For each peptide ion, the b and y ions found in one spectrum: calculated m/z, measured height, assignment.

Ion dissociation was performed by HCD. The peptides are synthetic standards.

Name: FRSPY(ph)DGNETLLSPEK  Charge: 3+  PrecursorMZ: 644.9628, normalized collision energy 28
	147.113 (Intensität 3101) (y1)
	276.155 (Intensität 500) (y2)
	304.177 (Intensität 2000) (b2)
	366.149 (Intensität 300) (b5^2)
	373.208 (Intensität 8101) (y3)
	391.209 (Intensität 1600) (b3)
	423.663 (Intensität 400) (b6^2)
	460.240 (Intensität 9102) (y4)
	509.195 (Intensität 1300) (b8^2)
	573.324 (Intensität 10000) (y5)
	573.716 (Intensität 3101) (b9^2)
	624.240 (Intensität 1899) (b10^2)
	680.782 (Intensität 300) (b11^2)
	686.408 (Intensität 7798) (y6)
	731.291 (Intensität 1600) (b5)
	787.456 (Intensität 7402) (y7)
	846.318 (Intensität 2800) (b6)
	903.340 (Intensität 2500) (b7)
	916.499 (Intensität 1500) (y8)
	1146.425 (Intensität 1801) (b9)
	1247.473 (Intensität 800) (b10)

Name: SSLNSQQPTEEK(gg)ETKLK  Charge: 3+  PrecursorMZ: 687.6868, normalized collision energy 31
	147.113 (Intensität 1100) (y1)
	175.071 (Intensität 2300) (b2)
	260.197 (Intensität 800) (y2)
	288.155 (Intensität 400) (b3)
	388.292 (Intensität 500) (y3)
	402.198 (Intensität 800) (b4)
	489.230 (Intensität 600) (b5)
	489.340 (Intensität 400) (y4)
	658.856 (Intensität 7998) (y10^2)
	722.886 (Intensität 1500) (y11^2)
	786.915 (Intensität 1400) (y12^2)
	830.431 (Intensität 7300) (y13^2)
	860.520 (Intensität 600) (y6)
	887.453 (Intensität 10000) (y14^2)
	943.995 (Intensität 3601) (y15^2)
	989.563 (Intensität 1000) (y7)
	1118.605 (Intensität 500) (y8)
	1316.706 (Intensität 5400) (y10)
	1444.764 (Intensität 600) (y11)

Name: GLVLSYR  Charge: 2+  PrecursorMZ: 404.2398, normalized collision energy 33
	171.113 (Intensität 2466) (b2)
	175.119 (Intensität 6025) (y1)
	270.181 (Intensität 1096) (b3)
	338.182 (Intensität 959) (y2)
	425.214 (Intensität 6025) (y3)
	538.298 (Intensität 10000) (y4)
	637.367 (Intensität 3835) (y5)

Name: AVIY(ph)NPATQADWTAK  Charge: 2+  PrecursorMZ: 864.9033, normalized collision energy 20
	147.113 (Intensität 400) (y1)
	171.113 (Intensität 1000) (b2)
	218.150 (Intensität 1100) (y2)
	284.197 (Intensität 1400) (b3)
	319.198 (Intensität 1899) (y3)
	505.277 (Intensität 900) (y4)
	527.227 (Intensität 2800) (b4)
	620.304 (Intensität 900) (y5)
	641.269 (Intensität 5098) (b5)
	691.341 (Intensität 2000) (y6)
	723.308 (Intensität 1100) (y12^2)
	738.322 (Intensität 200) (b6)
	779.851 (Intensität 6499) (y13^2)
	809.359 (Intensität 1899) (b7)
	819.400 (Intensität 1700) (y7)
	910.407 (Intensität 700) (b8)
	920.447 (Intensität 2300) (y8)
	991.484 (Intensität 800) (y9)
	1038.466 (Intensität 1200) (b9)
	1088.537 (Intensität 10000) (y10)
	1109.503 (Intensität 300) (b10)
	1202.580 (Intensität 4299) (y11)
	1224.530 (Intensität 300) (b11)
	1410.609 (Intensität 800) (b12)
	1445.610 (Intensität 2700) (y12)
	1558.694 (Intensität 300) (y13)

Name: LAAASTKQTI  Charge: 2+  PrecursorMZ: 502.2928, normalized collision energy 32
	132.102 (Intensität 1500) (y1)
	185.128 (Intensität 10000) (b2)
	233.150 (Intensität 1400) (y2)
	256.166 (Intensität 4099) (b3)
	327.203 (Intensität 600) (b4)
	361.208 (Intensität 700) (y3)
	410.232 (Intensität 200) (y8^2)
	414.235 (Intensität 200) (b5)
	436.745 (Intensität 500) (b9^2)
	445.751 (Intensität 200) (y9^2)
	489.303 (Intensität 1899) (y4)
	515.282 (Intensität 100) (b6)
	590.351 (Intensität 1500) (y5)
	643.377 (Intensität 300) (b7)
	677.383 (Intensität 4399) (y6)
	748.420 (Intensität 2900) (y7)
	771.436 (Intensität 1000) (b8)
	819.457 (Intensität 5498) (y8)
	872.484 (Intensität 700) (b9)
	890.494 (Intensität 2700) (y9)

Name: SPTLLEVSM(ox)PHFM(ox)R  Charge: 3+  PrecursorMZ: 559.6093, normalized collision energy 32
	175.119 (Intensität 900) (y1)
	185.092 (Intensität 4199) (b2)
	235.115 (Intensität 300) (y3^2)
	286.140 (Intensität 3501) (b3)
	303.644 (Intensität 600) (y4^2)
	322.154 (Intensität 800) (y2)
	352.171 (Intensität 2400) (y5^2)
	399.224 (Intensität 1700) (b4)
	425.689 (Intensität 900) (y6^2)
	469.205 (Intensität 4700) (y7^2)
	512.308 (Intensität 700) (b5)
	518.739 (Intensität 4399) (y8^2)
	583.260 (Intensität 5000) (y9^2)
	606.282 (Intensität 900) (y4)
	639.802 (Intensität 6699) (y10^2)
	641.350 (Intensität 600) (b6)
	696.344 (Intensität 2200) (y11^2)
	703.334 (Intensität 10000) (y5)
	740.419 (Intensität 200) (b7)
	746.868 (Intensität 1300) (y12^2)
	751.855 (Intensität 300) (b13^2)
	850.370 (Intensität 1100) (y6)
	937.402 (Intensität 3601) (y7)
	1036.470 (Intensität 1500) (y8)
	1165.513 (Intensität 1000) (y9)
	1278.597 (Intensität 300) (y10)

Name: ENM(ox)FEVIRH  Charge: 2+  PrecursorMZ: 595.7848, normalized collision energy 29
	156.077 (Intensität 10000) (y1)
	244.093 (Intensität 1899) (b2)
	312.178 (Intensität 5801) (y2)
	391.128 (Intensität 2300) (b3)
	400.724 (Intensität 700) (y6^2)
	425.262 (Intensität 5098) (y3)
	474.242 (Intensität 2200) (y7^2)
	524.330 (Intensität 6299) (y4)
	531.263 (Intensität 1500) (y8^2)
	538.197 (Intensität 400) (b4)
	653.373 (Intensität 6602) (y5)
	667.239 (Intensität 300) (b5)
	800.441 (Intensität 6201) (y6)
	947.477 (Intensität 1300) (y7)
	1035.493 (Intensität 1400) (b8)

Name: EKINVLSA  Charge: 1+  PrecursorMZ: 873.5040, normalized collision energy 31
	258.145 (Intensität 5400) (b2)
	371.229 (Intensität 9600) (b3)
	485.272 (Intensität 4700) (b4)
	584.340 (Intensität 10000) (b5)
	697.424 (Intensität 6699) (b6)
	784.456 (Intensität 2800) (b7)

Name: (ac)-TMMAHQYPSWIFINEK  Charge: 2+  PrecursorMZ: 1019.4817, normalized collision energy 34
	147.113 (Intensität 2400) (y1)
	275.106 (Intensität 2800) (b2)
	276.155 (Intensität 2600) (y2)
	390.198 (Intensität 8398) (y3)
	406.146 (Intensität 5200) (b3)
	477.184 (Intensität 2900) (b4)
	501.712 (Intensität 300) (b8^2)
	503.282 (Intensität 3701) (y4)
	614.242 (Intensität 5400) (b5)
	650.351 (Intensität 6401) (y5)
	742.301 (Intensität 10000) (b6)
	763.435 (Intensität 1500) (y6)
	781.394 (Intensität 1000) (y12^2)
	905.364 (Intensität 9502) (b7)
	949.514 (Intensität 600) (y7)
	1036.546 (Intensität 300) (y8)
	1089.449 (Intensität 1600) (b9)
	1133.599 (Intensität 3999) (y9)
	1275.529 (Intensität 2000) (b10)
	1296.662 (Intensität 2200) (y10)
	1388.613 (Intensität 1200) (b11)
	1424.721 (Intensität 400) (y11)
	1535.681 (Intensität 700) (b12)
	1561.780 (Intensität 500) (y12)

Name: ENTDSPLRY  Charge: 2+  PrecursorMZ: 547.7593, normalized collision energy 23
	182.081 (Intensität 1400) (y1)
	244.093 (Intensität 1801) (b2)
	274.663 (Intensität 100) (y4^2)
	318.179 (Intensität 200) (y5^2)
	338.182 (Intensität 2200) (y2)
	345.140 (Intensität 500) (b3)
	426.217 (Intensität 700) (y7^2)
	451.266 (Intensität 500) (y3)
	457.222 (Intensität 500) (b8^2)
	460.167 (Intensität 300) (b4)
	547.199 (Intensität 200) (b5)
	548.319 (Intensität 10000) (y4)
	635.351 (Intensität 5898) (y5)
	750.378 (Intensität 3601) (y6)
	851.426 (Intensität 3601) (y7)
	913.437 (Intensität 300) (b8)
	965.469 (Intensität 200) (y8)